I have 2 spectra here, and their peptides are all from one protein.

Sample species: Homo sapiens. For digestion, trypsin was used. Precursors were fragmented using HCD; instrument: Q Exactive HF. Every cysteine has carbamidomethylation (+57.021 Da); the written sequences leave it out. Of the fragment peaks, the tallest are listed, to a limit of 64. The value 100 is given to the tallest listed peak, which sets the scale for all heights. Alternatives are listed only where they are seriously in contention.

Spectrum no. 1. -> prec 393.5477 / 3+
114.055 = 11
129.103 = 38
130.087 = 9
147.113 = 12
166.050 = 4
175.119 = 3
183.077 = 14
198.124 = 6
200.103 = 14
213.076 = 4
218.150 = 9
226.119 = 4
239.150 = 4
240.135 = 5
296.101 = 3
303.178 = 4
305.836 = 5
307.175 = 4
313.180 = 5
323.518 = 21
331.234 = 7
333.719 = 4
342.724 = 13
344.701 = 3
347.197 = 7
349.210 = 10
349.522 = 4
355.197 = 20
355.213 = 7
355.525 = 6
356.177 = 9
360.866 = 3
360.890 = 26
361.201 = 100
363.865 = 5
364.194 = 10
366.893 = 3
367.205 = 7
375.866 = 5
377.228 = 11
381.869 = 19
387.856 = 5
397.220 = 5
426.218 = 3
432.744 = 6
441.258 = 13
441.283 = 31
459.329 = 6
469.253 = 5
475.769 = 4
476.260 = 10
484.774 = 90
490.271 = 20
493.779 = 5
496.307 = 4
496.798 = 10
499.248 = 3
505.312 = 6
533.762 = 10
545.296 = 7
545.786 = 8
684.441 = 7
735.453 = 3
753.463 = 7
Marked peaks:
147.113 y1
218.150 y2
331.234 y3
459.329 y4
684.441 y6
342.724 y6^2+
490.271 y8^2+
200.103 b2
129.103 y1-H2O
130.087 y1-NH3
753.463 y7-H3PO4
441.283 y8-H3PO4^2+
505.312 y9-H3PO4^2+
545.296 y9-H2O^2+
545.786 y9-NH3^2+
183.077 b2-NH3
397.220 b4-H3PO4
360.890 precursor-H3PO4^3+
Rank 1: AQKS(ph)PQKIAK, 0.99

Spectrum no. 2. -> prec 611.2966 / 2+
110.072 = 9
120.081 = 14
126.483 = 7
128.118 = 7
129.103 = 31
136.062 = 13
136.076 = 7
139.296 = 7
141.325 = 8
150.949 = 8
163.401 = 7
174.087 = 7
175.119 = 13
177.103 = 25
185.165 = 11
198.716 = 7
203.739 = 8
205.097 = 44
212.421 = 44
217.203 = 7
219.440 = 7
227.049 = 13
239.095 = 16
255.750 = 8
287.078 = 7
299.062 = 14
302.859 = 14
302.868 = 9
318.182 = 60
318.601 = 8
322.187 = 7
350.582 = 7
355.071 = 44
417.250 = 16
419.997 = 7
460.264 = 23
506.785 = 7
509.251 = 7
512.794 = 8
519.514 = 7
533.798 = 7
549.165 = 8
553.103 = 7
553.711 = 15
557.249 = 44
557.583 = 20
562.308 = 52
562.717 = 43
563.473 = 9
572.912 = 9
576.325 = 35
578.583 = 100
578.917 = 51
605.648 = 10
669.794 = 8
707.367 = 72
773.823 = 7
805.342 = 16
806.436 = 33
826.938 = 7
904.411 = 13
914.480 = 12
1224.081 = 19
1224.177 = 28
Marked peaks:
175.119 y1
322.187 y2
805.342 y6
904.411 y7
509.251 y8^2+
205.097 b2
318.182 b3
417.250 b4
576.325 y5-H3PO4
707.367 y6-H3PO4
806.436 y7-H3PO4
460.264 y8-H3PO4^2+
533.798 y9-H3PO4^2+
177.103 a2
562.308 precursor-H3PO4^2+
120.081 imm(F)
Rank 1: GFLVMGS(ph)KFR, 0.99

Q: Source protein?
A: Band 4.1-like protein 1 (EPB41L1, Q9H4G0).

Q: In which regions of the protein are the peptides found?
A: AQKSPQKIAK (83-92), GFLVMGSKFR (385-394).

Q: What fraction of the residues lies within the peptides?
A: Coverage = 20/881 residues = 2%.